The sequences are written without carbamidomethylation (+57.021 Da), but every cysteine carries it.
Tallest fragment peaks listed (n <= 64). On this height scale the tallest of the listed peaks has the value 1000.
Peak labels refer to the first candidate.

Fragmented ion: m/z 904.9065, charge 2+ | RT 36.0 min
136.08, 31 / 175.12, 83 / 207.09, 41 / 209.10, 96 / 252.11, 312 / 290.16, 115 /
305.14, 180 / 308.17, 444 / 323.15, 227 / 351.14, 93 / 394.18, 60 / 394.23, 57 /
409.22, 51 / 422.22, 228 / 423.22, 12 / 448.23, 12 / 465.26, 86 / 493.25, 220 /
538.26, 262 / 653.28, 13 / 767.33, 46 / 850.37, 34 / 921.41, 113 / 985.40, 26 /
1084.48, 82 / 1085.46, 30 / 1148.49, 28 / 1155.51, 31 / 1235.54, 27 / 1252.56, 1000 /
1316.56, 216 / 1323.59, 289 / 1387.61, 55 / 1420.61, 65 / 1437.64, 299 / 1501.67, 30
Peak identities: immonium Y 136.08; y1 175.12; b3-18 290.16; b3 308.17; int. AHN 323.15; y3 409.22; b4 422.22; b9(2+) 448.23; a5 465.26; b5 493.25; y4 538.26; y5 653.28; y6 767.33; y7-64 850.37; y8-64 921.41; y8 985.40; y9 1148.49; y10-64 1155.51; y11-64 1252.56; y11 1316.56; y12-64 1323.59; y12 1387.61; y13-64 1437.64; y13 1501.67
Peptide: VAHNAPAYAM[+15.9949]NDEFSR
Reliability: 99%
Lower-ranked matches: n/a
Modifications: oxidation on M10; Calculated monoisotopic mass: 1807.7948 Da; Precursor error: +2.0 ppm; Intensity explained: 79%; Cleavages seen: 11 of 15

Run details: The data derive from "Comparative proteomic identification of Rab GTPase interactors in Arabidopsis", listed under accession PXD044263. Sample species: Arabidopsis thaliana. Liquid-grown seedling roots treated with NAA; DTSSP crosslinking, microsome solubilisation in CHAPS, anti-GFP magnetic bead co-IP; short SDS-PAGE, in-gel trypsin digestion; C18 nanoLC 60 min gradient, Q Exactive HF, top-12 HCD. Conditions of this sample: strain: Col-0; material: roots; treatment: naphthyl acetic acid; dose: 5 µM; time: 3 days after treatment (17 days growth); medium: 0.3x Murashige and Skoog, 1% sucrose, liquid; extract: anti-GFP co-immunoprecipitation of crosslinked microsomes. Peptides were produced with trypsin as the protease.